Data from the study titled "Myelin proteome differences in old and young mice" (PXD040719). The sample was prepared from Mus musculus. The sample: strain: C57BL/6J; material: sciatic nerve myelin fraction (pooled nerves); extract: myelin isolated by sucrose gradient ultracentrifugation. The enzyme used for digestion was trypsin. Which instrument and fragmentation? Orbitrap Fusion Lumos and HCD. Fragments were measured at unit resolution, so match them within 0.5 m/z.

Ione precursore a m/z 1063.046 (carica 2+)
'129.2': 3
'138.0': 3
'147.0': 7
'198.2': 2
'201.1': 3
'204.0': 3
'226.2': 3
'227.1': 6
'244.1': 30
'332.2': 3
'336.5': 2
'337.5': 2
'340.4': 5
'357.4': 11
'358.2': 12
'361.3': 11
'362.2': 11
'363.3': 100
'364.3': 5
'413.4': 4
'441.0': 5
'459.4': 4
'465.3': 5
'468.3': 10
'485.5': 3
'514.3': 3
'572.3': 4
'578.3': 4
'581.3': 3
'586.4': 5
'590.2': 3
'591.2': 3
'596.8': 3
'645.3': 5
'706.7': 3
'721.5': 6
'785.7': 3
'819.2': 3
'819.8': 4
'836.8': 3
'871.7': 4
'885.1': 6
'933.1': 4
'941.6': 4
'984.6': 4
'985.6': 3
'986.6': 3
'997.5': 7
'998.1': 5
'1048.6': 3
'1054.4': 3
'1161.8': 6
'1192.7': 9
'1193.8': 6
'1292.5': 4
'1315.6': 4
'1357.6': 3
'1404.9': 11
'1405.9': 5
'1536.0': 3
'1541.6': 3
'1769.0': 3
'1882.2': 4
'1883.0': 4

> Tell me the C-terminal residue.
Lysine, written K.

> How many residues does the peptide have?
Residues: 18.

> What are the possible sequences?
MPEMTMPDIRLPEVQLPK
Est. probability: 99%
Could also be: -

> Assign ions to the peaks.
129.2 y1-18; 147.0 y1; 201.1 a2; 226.2 y2-18; 227.1 y2-17; 244.1 y2; 357.4 y3; 358.2 b3; 468.3 y4-17; 485.5 y4; 572.3 b5-18; 590.2 b5; 721.5 b6; 819.2 y14(2+); 1192.7 y10; 1193.8 y10 isotope; 1315.6 b11; 1404.9 y12; 1405.9 y12 isotope; 1536.0 y13; 1541.6 b13; 1769.0 b15

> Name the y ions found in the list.
y1, y2, y3, y4, y10, y12, y13 and y14.

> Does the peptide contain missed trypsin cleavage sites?
1 skipped, after R10.